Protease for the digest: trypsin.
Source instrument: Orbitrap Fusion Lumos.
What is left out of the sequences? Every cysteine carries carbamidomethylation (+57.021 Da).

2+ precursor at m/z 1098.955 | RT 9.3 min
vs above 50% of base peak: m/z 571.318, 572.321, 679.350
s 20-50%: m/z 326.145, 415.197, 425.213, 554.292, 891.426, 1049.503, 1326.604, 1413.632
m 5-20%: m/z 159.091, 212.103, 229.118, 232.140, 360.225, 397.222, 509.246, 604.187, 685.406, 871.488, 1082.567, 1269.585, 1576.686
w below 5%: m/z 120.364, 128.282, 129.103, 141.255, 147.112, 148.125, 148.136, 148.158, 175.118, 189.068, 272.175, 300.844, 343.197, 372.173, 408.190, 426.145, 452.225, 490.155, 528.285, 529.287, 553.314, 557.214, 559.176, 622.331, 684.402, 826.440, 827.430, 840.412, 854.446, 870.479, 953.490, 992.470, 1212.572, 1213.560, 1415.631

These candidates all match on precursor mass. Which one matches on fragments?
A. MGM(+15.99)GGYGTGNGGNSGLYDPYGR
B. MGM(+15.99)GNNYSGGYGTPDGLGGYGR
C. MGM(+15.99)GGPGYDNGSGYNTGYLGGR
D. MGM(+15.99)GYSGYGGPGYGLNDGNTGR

Chosen: B (MGM(+15.99)GNNYSGGYGTPDGLGGYGR).

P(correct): 0.85
Other contenders: M(+15.99)GMGNNYSGGYGTPDGLGGYGR - 0.10
Labelled peaks for the first candidate: y7 679.350; y9 891.426; y15 1413.632; y14 1326.604; y11 1049.503; y5 509.246; y13 1269.585; b6-NH3 604.187; y16 1576.686; y2 232.140; y4 452.225; b6-CH4SO 557.214; y10 992.470; y12 1212.572; y1 175.118; b2 189.068; y6 622.331